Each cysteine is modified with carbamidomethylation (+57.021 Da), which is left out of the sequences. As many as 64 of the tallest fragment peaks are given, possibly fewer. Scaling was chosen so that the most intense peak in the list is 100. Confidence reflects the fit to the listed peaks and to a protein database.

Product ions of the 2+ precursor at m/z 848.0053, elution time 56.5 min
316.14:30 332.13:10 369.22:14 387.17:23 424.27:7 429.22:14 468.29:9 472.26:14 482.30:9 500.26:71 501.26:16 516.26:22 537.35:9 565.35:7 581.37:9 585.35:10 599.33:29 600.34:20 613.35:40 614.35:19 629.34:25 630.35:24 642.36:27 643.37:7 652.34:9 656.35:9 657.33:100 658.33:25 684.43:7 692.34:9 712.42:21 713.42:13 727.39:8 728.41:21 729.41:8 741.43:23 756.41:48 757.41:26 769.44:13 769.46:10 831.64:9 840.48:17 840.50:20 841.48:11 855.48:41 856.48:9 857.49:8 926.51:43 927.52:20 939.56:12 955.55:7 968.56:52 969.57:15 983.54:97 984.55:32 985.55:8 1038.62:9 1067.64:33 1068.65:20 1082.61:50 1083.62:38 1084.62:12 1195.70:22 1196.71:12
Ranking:
- LAMLAIVGAVVPDIQGK (99%)
PTMs: none | Elemental formula: C77H135N19O21S | Calculated monoisotopic mass: 1693.9801 Da | Explained intensity: 65% | Backbone bonds with an ion: 10 of 16 | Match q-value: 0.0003 | Order taken from the database: L1-M3, P12-I14, Q15-K17
Annotation: 316.14 = b3+; 332.13 = y3+; 429.22 = b4+; 472.26 = a5+; 482.30 = b5-H2O+; 500.26 = b5+; 501.26 = b5+ iso1; 585.35 = a6+; 613.35 = b6+; 614.35 = b6+ iso1; 657.33 = y6+; 658.33 = y6+ iso1; 684.43 = a7+; 712.42 = b7+; 741.43 = a8+; 756.41 = y7+; 757.41 = y7+ iso1; 769.44 = b8+; 840.50 = b9+; 841.48 = b9+ iso1; 855.48 = y8+; 856.48 = y8+ iso1; 926.51 = y9+; 927.52 = y9+ iso1; 939.56 = b10+; 983.54 = y10+; 984.55 = y10+ iso1; 1038.62 = b11+; 1082.61 = y11+; 1083.62 = y11+ iso1; 1195.70 = y12+; 1196.71 = y12+ iso1

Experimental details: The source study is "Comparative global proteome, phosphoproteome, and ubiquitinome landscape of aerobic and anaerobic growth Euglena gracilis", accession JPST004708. The sample analysed here came from Euglena gracilis. Experimental condition: strain: NIES-48; material: cells; treatment: aerobic; medium: nitrogen-free modified Cramer-Myers medium pH 3.5; extract: K-epsilon-GG ubiquitin remnant peptide enrichment; method: timsTOF HT, 60 min gradient, DDA. The proteins had been digested by trypsin. Fragment m/z values are accurate only to about 0.5.